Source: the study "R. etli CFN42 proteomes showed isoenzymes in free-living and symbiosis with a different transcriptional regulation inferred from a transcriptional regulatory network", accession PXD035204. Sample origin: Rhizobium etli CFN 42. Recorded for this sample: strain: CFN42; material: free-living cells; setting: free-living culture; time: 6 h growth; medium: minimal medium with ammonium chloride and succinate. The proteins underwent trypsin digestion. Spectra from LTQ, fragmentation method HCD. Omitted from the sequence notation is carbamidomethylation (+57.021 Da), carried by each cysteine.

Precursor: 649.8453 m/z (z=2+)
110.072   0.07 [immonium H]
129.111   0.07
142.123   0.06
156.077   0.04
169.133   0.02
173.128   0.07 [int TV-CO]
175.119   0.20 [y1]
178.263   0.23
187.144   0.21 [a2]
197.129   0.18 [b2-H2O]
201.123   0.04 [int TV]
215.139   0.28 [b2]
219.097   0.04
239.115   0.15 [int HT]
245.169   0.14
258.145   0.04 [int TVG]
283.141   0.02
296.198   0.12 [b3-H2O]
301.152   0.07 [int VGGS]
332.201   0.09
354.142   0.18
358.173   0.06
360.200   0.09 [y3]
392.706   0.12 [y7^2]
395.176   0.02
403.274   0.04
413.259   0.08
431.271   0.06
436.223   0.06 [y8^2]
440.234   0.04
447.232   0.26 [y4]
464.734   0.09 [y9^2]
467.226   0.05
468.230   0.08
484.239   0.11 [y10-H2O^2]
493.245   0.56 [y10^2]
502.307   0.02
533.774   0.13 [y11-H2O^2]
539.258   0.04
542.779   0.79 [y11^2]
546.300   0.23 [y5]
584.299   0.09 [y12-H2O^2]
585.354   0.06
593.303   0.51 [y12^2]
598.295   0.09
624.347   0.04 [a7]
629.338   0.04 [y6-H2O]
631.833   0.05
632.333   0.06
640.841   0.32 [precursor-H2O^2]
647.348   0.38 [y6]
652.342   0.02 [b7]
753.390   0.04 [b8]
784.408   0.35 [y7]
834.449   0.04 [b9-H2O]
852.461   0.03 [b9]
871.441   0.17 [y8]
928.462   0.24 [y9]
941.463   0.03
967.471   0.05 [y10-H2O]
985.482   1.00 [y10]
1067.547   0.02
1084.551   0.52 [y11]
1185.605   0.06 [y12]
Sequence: LTVGGSHTVSGQR
ID confidence: 99%
Mods: none
Calculated monoisotopic mass: 1297.6739 Da
Share of listed intensity explained: 82%
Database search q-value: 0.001
Protein match: Nodulation protein (Outer membrane efflux protein) (nodTch, Q2K4R6)
Residues: 99-111
Taxon: Rhizobium etli
Measured neutral mass: 1297.676 Da
Specificity: one end was not made by the enzyme
Order not shown by the fragments: G11-Q12